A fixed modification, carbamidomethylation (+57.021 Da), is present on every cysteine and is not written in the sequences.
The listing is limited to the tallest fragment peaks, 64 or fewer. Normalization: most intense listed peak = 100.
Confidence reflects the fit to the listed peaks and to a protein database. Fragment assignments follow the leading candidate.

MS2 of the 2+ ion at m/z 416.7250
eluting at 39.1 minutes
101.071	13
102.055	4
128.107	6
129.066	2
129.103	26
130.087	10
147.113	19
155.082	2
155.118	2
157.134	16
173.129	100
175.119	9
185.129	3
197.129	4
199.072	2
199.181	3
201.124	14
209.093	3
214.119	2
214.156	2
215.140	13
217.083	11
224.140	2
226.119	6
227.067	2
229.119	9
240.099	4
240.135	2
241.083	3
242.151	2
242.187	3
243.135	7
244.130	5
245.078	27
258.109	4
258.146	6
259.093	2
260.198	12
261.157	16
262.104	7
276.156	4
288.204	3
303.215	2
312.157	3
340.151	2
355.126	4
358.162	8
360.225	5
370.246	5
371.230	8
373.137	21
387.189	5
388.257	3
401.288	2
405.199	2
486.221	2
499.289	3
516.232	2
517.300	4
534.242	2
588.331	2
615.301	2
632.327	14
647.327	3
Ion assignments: 173.129 is a2; 129.103 is y1-18; 373.137 is internal DEQ; 147.113 is y1; 201.124 is b2; 632.327 is y5; 101.071 is Imm-Q; 260.198 is y2; 130.087 is y1-17; 371.230 is y3-17; 358.162 is internal LDE; 370.246 is y3-18; 517.300 is y4; 102.055 is Imm-E; 355.126 is internal DEQ-18; 499.289 is y4-18; 388.257 is y3; 242.187 is y2-18; 340.151 is internal LDE-18; 486.221 is internal LDEQ; 615.301 is y5-17
Suggested sequence: SLDEQLK
Chance of being right: 98%
PTMs: none | Calculated monoisotopic mass: 831.4338 Da | Precursor error: +2.0 ppm | Cleavages seen: 5 of 6 | Organism: Fusobacterium nucleatum | Measured neutral mass: 831.435 Da

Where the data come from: The sample derives from Fusobacterium nucleatum subsp. nucleatum ATCC 23726. Conditions of this sample: strain: ATCC 23726; material: cells; genome: NZ_CP028109.1. Proteolysis: trypsin. The instrument in this experiment was Orbitrap Fusion; ions were fragmented by HCD.